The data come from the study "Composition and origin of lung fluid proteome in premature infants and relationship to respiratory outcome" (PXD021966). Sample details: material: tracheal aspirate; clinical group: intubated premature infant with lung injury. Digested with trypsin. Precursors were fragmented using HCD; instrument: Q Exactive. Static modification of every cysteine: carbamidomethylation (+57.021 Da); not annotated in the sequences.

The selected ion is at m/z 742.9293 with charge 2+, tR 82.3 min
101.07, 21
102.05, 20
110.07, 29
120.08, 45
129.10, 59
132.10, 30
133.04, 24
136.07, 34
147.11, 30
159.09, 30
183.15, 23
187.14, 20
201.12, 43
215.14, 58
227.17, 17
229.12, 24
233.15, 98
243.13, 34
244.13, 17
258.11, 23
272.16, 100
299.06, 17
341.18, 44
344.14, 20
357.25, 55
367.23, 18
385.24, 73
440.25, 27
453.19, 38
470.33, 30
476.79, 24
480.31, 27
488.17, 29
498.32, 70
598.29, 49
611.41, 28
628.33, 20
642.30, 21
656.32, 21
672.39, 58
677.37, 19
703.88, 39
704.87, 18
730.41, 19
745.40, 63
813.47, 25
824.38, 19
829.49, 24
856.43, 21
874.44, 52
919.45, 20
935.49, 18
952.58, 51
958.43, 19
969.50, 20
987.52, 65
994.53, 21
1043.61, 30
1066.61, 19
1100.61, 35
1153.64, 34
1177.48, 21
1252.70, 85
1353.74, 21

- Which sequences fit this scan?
    TGLLLLSDPDKVTI [almost certain]

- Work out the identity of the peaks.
  132.10 = y_1, 233.15 = y_2, 672.39 = y_6, 874.44 = y_8, 987.52 = y_9, 1100.61 = y_10, 272.16 = b_3, 385.24 = b_4, 498.32 = b_5, 611.41 = b_6, 813.47 = b_8, 1153.64 = b_11, 1252.70 = b_12, 1353.74 = b_13, 677.37 = b_13++, 215.14 = y_2-H2O, 856.43 = y_8-H2O, 367.23 = b_4-H2O, 480.31 = b_5-H2O, 357.25 = a_4, 470.33 = a_5, 201.12 = int LS, 227.17 = int LL, 244.13 = int DK, 341.18 = int PDK

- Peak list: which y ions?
  y1, y2, y6, y8, y9 and y10.